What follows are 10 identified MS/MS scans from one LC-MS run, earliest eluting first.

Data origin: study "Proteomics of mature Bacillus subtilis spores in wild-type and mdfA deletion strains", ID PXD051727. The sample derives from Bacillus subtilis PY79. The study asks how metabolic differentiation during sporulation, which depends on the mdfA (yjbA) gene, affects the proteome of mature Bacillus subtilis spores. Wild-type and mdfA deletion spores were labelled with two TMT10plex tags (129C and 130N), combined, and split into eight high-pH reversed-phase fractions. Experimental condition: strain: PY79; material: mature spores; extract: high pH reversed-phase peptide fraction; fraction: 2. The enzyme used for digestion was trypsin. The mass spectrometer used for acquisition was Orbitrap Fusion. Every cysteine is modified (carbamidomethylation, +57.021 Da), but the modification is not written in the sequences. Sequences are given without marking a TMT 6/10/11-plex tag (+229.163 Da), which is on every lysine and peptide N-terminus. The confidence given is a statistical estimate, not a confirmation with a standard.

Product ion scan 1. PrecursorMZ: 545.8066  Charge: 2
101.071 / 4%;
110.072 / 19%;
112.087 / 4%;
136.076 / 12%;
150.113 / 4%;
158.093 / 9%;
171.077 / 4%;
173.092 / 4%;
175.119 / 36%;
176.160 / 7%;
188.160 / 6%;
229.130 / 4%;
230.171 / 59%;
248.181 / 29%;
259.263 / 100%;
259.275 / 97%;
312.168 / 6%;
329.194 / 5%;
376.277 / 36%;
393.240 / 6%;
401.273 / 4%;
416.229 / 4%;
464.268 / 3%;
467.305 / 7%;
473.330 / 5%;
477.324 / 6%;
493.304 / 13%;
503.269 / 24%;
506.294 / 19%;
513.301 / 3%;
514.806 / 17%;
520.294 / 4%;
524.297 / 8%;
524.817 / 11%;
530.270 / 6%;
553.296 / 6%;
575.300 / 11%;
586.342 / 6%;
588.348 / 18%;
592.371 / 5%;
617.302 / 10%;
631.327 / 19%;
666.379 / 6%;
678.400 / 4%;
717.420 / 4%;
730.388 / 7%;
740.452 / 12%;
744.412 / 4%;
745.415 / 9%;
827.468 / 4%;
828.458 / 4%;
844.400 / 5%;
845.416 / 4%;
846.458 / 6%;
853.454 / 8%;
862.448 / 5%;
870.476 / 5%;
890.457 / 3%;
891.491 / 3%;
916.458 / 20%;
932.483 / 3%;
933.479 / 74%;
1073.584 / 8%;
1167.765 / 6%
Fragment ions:
Imm-R-NH3: 112.09
y(1)-NH3: 158.09
y(1): 175.12
intact tag: 230.17
y(6)-H2O²⁺: 329.19
b(2): 416.23
b(3): 530.27
b(4): 631.33
b(5): 730.39
Proposed peptides:
- GENTVVSR | highly likely
Precursor error: +0.5 ppm
Taxon: Bacillus subtilis

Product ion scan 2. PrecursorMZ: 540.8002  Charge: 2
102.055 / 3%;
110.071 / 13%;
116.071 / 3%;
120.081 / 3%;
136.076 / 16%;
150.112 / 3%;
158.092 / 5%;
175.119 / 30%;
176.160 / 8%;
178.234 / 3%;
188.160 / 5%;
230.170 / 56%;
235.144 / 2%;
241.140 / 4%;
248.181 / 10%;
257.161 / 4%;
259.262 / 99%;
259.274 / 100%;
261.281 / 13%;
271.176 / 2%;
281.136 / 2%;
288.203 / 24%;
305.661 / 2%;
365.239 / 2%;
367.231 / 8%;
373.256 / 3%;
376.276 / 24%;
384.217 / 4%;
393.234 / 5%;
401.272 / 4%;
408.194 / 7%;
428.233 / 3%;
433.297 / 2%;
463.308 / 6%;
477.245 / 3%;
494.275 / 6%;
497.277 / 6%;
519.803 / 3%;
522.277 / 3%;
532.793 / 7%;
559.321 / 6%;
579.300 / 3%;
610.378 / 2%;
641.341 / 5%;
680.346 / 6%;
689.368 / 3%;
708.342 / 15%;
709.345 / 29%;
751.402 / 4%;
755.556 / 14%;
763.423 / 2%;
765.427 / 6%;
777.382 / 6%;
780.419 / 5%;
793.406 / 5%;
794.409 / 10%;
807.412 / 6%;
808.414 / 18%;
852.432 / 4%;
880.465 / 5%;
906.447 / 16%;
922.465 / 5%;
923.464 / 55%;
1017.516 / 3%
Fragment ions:
Imm-E: 102.06
Imm-Y: 136.08
y(1)-NH3: 158.09
y(1): 175.12
intact tag: 230.17
y(2)-NH3: 257.16
a(1): 365.24
y(3): 373.26
b(1): 393.23
b(2): 522.28
y(5): 559.32
b(3): 579.30
a(4): 680.35
b(4): 708.34
b(5): 807.41
Proposed peptides:
- YEGEVVR | highly likely
Precursor error: +4.1 ppm
Taxon: Bacillus subtilis

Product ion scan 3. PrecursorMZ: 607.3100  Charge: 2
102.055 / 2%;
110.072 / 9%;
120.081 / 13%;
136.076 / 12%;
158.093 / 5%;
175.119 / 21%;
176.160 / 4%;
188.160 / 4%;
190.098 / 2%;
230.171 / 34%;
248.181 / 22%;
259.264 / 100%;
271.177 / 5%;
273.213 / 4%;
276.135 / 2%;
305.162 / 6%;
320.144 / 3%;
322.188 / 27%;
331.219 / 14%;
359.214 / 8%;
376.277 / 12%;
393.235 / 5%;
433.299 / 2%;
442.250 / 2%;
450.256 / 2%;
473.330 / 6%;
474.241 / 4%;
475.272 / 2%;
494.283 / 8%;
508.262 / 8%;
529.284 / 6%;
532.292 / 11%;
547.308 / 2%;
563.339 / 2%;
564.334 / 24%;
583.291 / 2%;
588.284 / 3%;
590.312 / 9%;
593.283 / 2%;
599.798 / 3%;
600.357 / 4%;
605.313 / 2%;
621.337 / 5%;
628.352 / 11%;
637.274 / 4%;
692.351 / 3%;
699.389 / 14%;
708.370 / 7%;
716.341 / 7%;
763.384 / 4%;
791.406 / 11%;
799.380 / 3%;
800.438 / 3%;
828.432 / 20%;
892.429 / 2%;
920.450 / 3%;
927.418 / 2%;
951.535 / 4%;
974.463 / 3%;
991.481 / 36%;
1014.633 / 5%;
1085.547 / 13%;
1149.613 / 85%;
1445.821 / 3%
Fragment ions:
Imm-E: 102.06
Imm-F: 120.08
y(1)-NH3: 158.09
y(1): 175.12
intact tag: 230.17
y(2)-NH3: 305.16
y(2): 322.19
a(1): 331.22
b(1): 359.21
b(2)-CH4SO: 442.25
b(3)-CH4SO: 529.28
b(3): 593.28
y(5): 621.34
b(4)-CH4SO: 628.35
b(4): 692.35
b(5)-CH4SO: 699.39
y(6): 708.37
b(5): 763.38
y(7)-CH4SO: 791.41
b(6)-CH4SO: 828.43
b(6): 892.43
Proposed peptides:
- EM[+15.9949]SVAEFR | almost certain
Precursor error: +3.5 ppm
Taxon: Bacillus subtilis

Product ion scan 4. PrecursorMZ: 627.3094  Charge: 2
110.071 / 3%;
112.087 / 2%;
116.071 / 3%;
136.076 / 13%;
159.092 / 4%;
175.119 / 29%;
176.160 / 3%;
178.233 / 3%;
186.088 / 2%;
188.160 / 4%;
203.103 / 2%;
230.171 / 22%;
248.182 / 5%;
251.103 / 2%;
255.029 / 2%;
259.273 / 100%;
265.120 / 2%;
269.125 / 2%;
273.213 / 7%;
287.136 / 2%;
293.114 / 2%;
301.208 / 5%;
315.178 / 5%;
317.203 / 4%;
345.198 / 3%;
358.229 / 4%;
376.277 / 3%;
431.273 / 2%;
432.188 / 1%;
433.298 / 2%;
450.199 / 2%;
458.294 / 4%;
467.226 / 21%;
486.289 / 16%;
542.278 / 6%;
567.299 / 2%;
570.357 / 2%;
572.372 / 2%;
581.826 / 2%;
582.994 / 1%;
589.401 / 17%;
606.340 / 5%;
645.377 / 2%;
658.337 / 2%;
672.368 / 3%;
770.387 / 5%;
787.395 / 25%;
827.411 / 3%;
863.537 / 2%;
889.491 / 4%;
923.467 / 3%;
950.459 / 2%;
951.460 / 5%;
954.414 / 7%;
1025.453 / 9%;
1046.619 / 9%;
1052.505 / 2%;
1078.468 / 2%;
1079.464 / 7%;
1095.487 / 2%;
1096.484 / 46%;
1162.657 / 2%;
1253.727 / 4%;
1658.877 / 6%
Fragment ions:
Imm-R-NH3: 112.09
Imm-Y: 136.08
Imm-W: 159.09
y(1): 175.12
intact tag: 230.17
a(1): 273.21
y(2)-NH3: 287.14
b(1): 301.21
b(2): 358.23
y(3)-NH3: 450.20
a(3): 458.29
y(3): 467.23
b(3): 486.29
b(4): 672.37
b(5): 787.40
b(6): 950.46
Proposed peptides:
- AGQWDYER | almost certain
Precursor error: +0.2 ppm
Taxon: Bacillus subtilis

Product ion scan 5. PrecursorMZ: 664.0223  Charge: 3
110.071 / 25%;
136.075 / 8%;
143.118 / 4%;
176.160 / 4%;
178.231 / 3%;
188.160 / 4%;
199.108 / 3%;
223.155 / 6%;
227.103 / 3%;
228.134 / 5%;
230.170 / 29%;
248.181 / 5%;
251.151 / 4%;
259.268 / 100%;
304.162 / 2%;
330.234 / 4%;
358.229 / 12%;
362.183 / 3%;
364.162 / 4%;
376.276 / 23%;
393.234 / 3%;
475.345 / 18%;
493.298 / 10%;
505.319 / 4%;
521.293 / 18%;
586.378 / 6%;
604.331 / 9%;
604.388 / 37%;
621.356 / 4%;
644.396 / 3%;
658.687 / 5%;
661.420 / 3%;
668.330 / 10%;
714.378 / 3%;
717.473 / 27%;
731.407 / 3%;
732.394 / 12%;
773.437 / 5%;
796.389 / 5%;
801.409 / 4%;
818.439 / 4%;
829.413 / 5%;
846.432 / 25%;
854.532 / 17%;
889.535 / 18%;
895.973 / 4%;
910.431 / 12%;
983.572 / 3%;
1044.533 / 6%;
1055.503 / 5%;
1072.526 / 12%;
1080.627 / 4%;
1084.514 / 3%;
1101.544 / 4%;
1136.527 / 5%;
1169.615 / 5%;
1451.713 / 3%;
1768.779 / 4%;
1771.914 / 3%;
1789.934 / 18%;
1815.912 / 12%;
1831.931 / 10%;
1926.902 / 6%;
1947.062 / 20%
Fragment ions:
Imm-H: 110.07
Imm-Y: 136.08
intact tag: 230.17
a(1): 330.23
b(1): 358.23
int PEH: 364.16
y(1): 376.28
y(2): 475.35
a(2): 493.30
b(2): 521.29
y(3)-H2O: 586.38
b(3)-CH4SO: 604.33
y(3): 604.39
b(3): 668.33
y(4): 717.47
b(4)-CH4SO: 732.39
b(4): 796.39
b(5)-CH4SO: 846.43
y(5): 854.53
b(5): 910.43
y(6): 983.57
b(7)-CH4SO: 1072.53
y(7): 1080.63
b(7): 1136.53
b(10)-CH4SO: 1451.71
Proposed peptides:
- QYM[+15.9949]QNPEHIEVK | almost certain
Precursor error: +2.8 ppm
Taxon: Bacillus subtilis

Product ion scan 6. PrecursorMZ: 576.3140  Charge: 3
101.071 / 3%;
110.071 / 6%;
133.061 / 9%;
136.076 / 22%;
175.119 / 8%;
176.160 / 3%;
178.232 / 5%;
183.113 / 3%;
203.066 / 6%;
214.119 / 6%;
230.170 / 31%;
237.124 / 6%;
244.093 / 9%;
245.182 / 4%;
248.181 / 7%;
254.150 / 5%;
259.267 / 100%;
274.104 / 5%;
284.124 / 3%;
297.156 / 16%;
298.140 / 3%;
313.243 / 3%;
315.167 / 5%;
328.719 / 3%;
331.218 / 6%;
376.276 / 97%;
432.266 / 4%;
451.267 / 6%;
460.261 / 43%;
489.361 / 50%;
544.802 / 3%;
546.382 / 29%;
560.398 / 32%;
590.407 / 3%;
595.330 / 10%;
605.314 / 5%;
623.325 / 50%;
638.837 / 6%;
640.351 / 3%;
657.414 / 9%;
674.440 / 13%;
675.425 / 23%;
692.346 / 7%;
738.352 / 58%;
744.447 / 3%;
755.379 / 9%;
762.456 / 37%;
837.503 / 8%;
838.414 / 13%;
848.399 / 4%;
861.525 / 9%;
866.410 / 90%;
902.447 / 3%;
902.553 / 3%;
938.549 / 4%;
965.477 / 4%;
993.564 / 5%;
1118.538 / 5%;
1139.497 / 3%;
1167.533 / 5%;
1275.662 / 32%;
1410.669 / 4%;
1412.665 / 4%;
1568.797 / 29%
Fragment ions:
Imm-Q: 101.07
Imm-Y: 136.08
int SD: 203.07
intact tag: 230.17
int DQ: 244.09
y(2)²⁺: 245.18
int SDA: 274.10
int QVS-H2O: 297.16
int QVS: 315.17
b(1): 331.22
y(1): 376.28
a(2): 432.27
b(2): 460.26
y(2): 489.36
y(3): 560.40
a(3): 595.33
b(3)-H2O: 605.31
b(3): 623.33
y(4)-H2O: 657.41
y(4): 675.43
b(4): 738.35
y(5)-H2O: 744.45
y(5): 762.46
a(5): 838.41
b(5)-H2O: 848.40
y(6): 861.53
b(5): 866.41
b(6): 965.48
b(8): 1167.53
Proposed peptides:
- TEYDQVSDALK | almost certain
Precursor error: +0.6 ppm
Taxon: Bacillus subtilis
Probably co-isolated: KWEEEDIYR/3 at m/z 575.98, with y(1) 175.12, y(3) 451.27, b(3) 902.55, y(8) 1139.50, b(6) 1275.66

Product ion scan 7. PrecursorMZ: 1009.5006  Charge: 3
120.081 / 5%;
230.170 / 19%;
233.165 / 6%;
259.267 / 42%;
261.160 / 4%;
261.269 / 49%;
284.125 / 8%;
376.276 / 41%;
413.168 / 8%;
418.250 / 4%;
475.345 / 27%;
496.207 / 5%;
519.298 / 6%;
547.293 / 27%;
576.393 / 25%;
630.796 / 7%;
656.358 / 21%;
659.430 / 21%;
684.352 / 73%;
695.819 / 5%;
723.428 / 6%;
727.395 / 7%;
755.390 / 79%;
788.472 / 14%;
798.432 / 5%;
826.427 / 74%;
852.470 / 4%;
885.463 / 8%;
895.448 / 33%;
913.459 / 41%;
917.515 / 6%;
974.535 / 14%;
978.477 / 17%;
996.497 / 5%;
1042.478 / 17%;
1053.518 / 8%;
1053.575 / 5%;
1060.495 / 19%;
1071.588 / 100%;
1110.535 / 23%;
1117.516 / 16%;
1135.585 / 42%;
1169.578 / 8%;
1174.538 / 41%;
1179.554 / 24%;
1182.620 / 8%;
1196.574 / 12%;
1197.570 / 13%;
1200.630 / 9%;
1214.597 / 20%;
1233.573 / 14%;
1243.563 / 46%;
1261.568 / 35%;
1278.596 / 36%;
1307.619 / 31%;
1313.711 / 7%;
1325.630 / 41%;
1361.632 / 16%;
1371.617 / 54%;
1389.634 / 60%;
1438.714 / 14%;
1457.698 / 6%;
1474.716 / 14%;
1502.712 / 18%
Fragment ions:
Imm-F: 120.08
intact tag: 230.17
int IF-CO: 233.17
int IF: 261.16
int EPG: 284.13
y(1): 376.28
int EPGE: 413.17
b(2): 418.25
y(2): 475.35
a(3): 519.30
b(3): 547.29
y(3): 576.39
a(4): 656.36
y(4)-CH4SO: 659.43
b(4): 684.35
y(4): 723.43
a(5): 727.40
b(5): 755.39
y(5)-CH4SO: 788.47
a(6): 798.43
b(6): 826.43
y(5): 852.47
a(7): 885.46
b(7)-H2O: 895.45
b(7): 913.46
y(6)-CH4SO: 917.52
y(7)-CH4SO: 974.54
b(8)-CH4SO: 996.50
b(8)-H2O: 1042.48
b(9)-CH4SO: 1053.52
b(8): 1060.50
y(8)-CH4SO: 1071.59
b(10)-CH4SO: 1110.54
b(9): 1117.52
y(8): 1135.59
b(10): 1174.54
b(11)-CH4SO: 1197.57
y(9)-CH4SO: 1200.63
a(11): 1233.57
b(11)-H2O: 1243.56
b(11): 1261.57
y(10)-CH4SO: 1313.71
b(12)-CH4SO: 1325.63
a(12): 1361.63
b(12)-H2O: 1371.62
b(12): 1389.63
b(13)-CH4SO: 1438.71
a(13): 1474.72
b(13): 1502.71
Proposed peptides:
- TSEHAASM[+15.9949]GGSQIFLEPGEEM[+15.9949]TVK | almost certain
Precursor error: +0.7 ppm
Taxon: Bacillus subtilis

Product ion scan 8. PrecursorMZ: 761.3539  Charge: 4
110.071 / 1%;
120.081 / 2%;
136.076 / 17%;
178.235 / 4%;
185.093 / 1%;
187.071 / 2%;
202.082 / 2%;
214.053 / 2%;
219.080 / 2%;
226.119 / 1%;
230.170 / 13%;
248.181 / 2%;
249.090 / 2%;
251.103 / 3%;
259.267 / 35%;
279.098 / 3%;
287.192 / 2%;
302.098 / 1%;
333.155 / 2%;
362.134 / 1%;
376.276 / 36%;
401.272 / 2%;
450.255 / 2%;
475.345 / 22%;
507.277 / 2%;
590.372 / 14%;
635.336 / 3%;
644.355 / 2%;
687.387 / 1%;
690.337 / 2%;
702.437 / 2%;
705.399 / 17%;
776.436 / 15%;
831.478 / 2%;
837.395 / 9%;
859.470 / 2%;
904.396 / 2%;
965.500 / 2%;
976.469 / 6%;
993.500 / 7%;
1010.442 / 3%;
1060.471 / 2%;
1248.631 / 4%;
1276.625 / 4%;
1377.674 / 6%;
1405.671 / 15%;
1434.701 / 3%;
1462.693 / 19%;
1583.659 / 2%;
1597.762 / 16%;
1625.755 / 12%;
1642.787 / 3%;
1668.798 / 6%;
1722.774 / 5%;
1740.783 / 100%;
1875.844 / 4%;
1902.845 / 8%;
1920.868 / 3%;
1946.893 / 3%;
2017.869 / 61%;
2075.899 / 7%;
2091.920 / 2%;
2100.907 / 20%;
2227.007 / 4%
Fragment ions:
Imm-Y: 136.08
int EG: 187.07
int M[+15.9949]A: 219.08
intact tag: 230.17
int TM[+15.9949]: 249.09
int YD-CO: 251.10
int YD: 279.10
b(1): 287.19
int ADD: 302.10
y(1): 376.28
b(2): 450.26
y(2): 475.35
b(3): 507.28
y(3): 590.37
b(4): 635.34
y(4)-H2O: 687.39
y(4): 705.40
y(5): 776.44
b(6): 837.40
y(6)-CH4SO: 859.47
a(7): 965.50
b(7)-NH3: 976.47
b(7): 993.50
b(16)²⁺: 1060.47
a(9): 1248.63
b(9): 1276.63
a(10): 1377.67
b(10): 1405.67
a(11): 1434.70
b(11): 1462.69
a(12): 1597.76
b(12): 1625.76
b(13)-H2O: 1722.77
b(13): 1740.78
Proposed peptides:
- GYGQSDRPWEGYDYDTM[+15.9949]ADDVK | almost certain
Precursor error: +3.6 ppm
Taxon: Bacillus subtilis

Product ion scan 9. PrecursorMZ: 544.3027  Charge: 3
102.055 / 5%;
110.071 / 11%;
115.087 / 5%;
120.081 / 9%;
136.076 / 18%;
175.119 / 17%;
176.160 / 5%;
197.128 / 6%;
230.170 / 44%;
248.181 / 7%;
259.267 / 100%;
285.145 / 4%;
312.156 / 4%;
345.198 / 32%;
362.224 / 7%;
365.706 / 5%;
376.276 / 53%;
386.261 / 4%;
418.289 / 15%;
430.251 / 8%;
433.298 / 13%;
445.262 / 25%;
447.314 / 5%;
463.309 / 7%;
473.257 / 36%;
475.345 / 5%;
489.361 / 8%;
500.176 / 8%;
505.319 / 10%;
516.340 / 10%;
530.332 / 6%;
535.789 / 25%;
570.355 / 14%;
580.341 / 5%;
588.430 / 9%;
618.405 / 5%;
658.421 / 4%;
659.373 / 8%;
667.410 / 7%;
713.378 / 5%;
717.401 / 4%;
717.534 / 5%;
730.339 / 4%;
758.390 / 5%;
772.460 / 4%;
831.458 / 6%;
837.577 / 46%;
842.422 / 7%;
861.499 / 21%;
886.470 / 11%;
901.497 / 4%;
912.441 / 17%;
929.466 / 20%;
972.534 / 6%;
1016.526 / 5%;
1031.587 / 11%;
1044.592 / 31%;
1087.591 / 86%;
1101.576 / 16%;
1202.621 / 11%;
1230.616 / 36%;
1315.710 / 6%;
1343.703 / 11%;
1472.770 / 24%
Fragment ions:
Imm-E: 102.06
y(1): 175.12
intact tag: 230.17
b(4)²⁺: 365.71
y(4): 530.33
y(5): 659.37
b(4)-NH3: 713.38
y(6): 772.46
b(5)-NH3: 842.42
y(7): 901.50
b(6): 972.53
y(8): 1016.53
b(7): 1101.58
a(8): 1202.62
b(8): 1230.62
a(9): 1315.71
b(9): 1343.70
Proposed peptides:
- QTRDELEELLR | highly likely
Precursor error: -1.6 ppm
Taxon: Bacillus subtilis

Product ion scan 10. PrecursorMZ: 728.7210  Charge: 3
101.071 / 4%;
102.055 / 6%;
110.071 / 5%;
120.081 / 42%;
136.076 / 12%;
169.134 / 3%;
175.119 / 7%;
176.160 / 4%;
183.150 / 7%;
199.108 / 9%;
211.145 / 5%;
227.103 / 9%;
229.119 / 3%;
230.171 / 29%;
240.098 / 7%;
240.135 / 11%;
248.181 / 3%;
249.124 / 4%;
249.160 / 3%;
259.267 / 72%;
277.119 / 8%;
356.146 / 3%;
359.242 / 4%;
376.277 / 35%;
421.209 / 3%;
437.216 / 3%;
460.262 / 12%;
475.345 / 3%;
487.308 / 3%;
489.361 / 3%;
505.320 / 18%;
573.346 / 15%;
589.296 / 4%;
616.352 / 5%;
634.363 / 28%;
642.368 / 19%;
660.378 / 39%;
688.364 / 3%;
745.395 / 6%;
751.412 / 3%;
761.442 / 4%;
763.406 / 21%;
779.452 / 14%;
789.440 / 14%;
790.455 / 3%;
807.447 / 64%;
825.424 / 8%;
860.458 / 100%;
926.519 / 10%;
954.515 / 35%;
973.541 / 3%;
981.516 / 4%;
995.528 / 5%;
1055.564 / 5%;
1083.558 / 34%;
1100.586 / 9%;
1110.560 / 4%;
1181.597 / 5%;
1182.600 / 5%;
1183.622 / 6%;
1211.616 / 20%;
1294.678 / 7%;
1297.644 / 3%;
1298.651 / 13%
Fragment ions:
Imm-Q: 101.07
Imm-E: 102.06
Imm-F: 120.08
int LP-CO: 183.15
int PE-CO: 199.11
int LP: 211.15
int PE: 227.10
intact tag: 230.17
int FE-CO: 249.12
int FE: 277.12
int PEE: 356.15
y(1): 376.28
b(2): 460.26
y(2)-H2O: 487.31
y(2): 505.32
b(3): 573.35
y(3)-H2O: 616.35
y(3): 634.36
b(4)-H2O: 642.37
b(4): 660.38
y(4)-H2O: 745.40
y(4): 763.41
a(5): 779.45
b(5)-H2O: 789.44
b(5): 807.45
y(5): 860.46
a(6): 926.52
b(6): 954.52
y(6): 973.54
a(7): 1055.56
b(7): 1083.56
a(8): 1183.62
b(8): 1211.62
Proposed peptides:
- TELSFFEQLPEEEK | almost certain
Precursor error: +0.4 ppm
Taxon: Bacillus subtilis